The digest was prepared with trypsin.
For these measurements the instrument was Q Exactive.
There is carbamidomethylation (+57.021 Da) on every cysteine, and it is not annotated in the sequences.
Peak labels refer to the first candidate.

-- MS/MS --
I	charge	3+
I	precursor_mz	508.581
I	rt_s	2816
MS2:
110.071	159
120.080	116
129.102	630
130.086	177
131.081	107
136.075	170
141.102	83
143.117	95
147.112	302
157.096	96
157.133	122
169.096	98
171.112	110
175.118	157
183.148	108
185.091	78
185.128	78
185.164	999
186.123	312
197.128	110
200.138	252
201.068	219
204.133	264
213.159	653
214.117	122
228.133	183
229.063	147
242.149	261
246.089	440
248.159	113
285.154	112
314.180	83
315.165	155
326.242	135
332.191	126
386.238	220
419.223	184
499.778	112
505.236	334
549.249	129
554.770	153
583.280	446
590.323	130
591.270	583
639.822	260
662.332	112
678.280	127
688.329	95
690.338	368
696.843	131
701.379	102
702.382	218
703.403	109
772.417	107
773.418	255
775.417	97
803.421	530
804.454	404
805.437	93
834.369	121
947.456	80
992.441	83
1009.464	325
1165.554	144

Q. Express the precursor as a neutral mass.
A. Using (m/z − 1.00728) × 3, the mass is 1522.721 Da.

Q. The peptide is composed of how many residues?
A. A total of 14 residues.

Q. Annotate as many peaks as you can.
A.
mz,ion
147.112,y1
204.133,y2
332.191,y3
1009.464,y9
505.236,y9^2
554.770,y10^2
1165.554,y11
583.280,y11^2
639.822,y12^2
696.843,y13^2
246.089,b2
129.102,y1-18
130.086,y1-17
186.123,y2-18
314.180,y3-18
315.165,y3-17
992.441,y9-17
688.329,y13-17^2
229.063,b2-17
214.117,internal GVG
228.133,internal VGA
285.154,internal NLG
136.075,Imm-Y

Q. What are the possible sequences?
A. MNLGVGAYRDDQGK
ID confidence: 0.99
Lower-ranked matches: none in contention